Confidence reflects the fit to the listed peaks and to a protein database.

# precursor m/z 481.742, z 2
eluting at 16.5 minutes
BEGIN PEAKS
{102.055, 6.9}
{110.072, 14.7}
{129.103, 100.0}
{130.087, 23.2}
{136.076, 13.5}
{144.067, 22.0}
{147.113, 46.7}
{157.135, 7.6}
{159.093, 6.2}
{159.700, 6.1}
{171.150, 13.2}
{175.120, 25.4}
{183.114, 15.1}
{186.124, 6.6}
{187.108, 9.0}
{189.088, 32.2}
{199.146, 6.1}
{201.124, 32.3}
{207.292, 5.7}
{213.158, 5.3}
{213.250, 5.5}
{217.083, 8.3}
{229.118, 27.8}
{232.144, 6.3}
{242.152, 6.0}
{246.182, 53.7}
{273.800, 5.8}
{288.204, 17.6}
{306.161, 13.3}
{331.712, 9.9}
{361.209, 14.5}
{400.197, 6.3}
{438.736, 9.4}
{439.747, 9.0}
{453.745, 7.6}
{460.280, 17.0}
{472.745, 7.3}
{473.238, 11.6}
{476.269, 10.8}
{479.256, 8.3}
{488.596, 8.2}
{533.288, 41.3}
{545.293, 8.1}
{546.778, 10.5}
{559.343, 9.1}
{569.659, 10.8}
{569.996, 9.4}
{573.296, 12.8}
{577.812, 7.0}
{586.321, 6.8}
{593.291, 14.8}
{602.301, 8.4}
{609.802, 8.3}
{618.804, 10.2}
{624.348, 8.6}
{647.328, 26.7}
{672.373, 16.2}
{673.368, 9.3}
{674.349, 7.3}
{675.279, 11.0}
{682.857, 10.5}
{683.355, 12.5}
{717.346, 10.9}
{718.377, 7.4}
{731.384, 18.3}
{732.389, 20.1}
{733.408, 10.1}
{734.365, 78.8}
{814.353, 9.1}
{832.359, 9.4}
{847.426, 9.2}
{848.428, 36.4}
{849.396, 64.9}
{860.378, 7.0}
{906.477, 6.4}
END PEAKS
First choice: LDSNGGLMR
Confidence: 99%
Modified residues: none
Elemental formula: C38H67N13O14S
Calculated monoisotopic mass: 961.4651 Da
Intensity explained: 28%
Cleavages seen: 7 of 8
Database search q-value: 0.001
Observed mass: 961.469 Da
Order not shown by the fragments: G6-L7
Ion assignments: y7 = 734.365, y8 = 849.396, y5 = 533.288, a2 = 201.124, b2 = 229.118, y6 = 647.328, y1 = 175.120, y2 = 306.161, y7-NH3 = 717.346, y4 = 476.269, y8-NH3 = 832.359
Likely interfering peptide: DTSLRVPHGESGKVVDVK, charge 4, m/z 481.51; its peaks: y1 = 147.113, b2 = 217.083, y2 = 246.182, y3 = 361.209, y4 = 460.280, b6 = 672.373, b8 = 906.477

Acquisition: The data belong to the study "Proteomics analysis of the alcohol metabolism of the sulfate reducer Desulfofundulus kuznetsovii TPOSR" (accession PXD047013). Sample source (organism): Desulfofundulus sp. TPOSR. Recorded for this sample: strain: TPOSR (DSM 110707); genome: GCF_011393055.1; material: cells; treatment: lactate (20 mM) as electron donor; time: mid-exponential phase. The digestion used trypsin. The mass spectrometer used was Orbitrap Exploris 480, with HCD as the fragmentation method.